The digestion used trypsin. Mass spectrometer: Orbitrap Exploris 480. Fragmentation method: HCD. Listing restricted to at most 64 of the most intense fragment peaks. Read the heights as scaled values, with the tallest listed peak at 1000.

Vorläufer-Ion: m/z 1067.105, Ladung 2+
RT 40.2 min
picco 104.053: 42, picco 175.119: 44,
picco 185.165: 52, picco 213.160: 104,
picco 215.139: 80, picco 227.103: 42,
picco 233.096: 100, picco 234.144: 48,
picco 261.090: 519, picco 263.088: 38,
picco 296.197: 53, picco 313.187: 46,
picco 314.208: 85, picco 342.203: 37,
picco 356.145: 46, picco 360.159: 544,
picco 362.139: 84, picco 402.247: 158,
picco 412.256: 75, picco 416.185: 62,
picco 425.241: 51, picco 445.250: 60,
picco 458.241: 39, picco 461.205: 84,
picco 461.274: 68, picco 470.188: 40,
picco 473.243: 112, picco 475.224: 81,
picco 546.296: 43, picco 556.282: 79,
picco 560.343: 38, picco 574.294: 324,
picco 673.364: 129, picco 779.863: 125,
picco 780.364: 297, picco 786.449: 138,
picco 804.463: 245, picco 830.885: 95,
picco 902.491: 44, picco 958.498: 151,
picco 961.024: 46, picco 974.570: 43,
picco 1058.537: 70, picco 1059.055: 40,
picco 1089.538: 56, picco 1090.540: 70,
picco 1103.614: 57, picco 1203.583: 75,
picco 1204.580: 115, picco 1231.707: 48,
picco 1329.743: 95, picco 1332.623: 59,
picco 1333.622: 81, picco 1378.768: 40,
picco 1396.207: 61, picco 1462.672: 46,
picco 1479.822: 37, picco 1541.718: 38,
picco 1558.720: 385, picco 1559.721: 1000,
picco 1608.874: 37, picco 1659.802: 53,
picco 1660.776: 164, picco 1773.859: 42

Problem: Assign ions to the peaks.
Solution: 234.144 = y2 +SK, 461.274 = y4 +NL, 560.343 = y5 +V, 804.463 = y7 +PF, 974.570 = y9 +GI, 1103.614 = y10 +E, 1231.707 = y11 +K, 1378.768 = y12 +F, 1479.822 = y13 +T, 1608.874 = y14 +E, 961.024 = y17++ +AQI, 213.160 = b2 +VL, 412.256 = b4 +AQ, 902.491 = b8, 1329.743 = b12, 786.449 = y7-H2O, 185.165 = a2

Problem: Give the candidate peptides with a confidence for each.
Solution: VLAQIETFKEGIPFVNLSK - 99%
Probable co-eluting peptide: MEVLTPEENMGDIVGDLNR (2+), giving 175.119 = y1, 261.090 = b2, 360.159 = b3, 402.247 = y3, 473.243 = b4, 574.294 = b5, 673.364 = y6, 958.498 = y9, 1089.538 = y10, 1203.583 = y11, 1332.623 = y12, 1558.720 = b14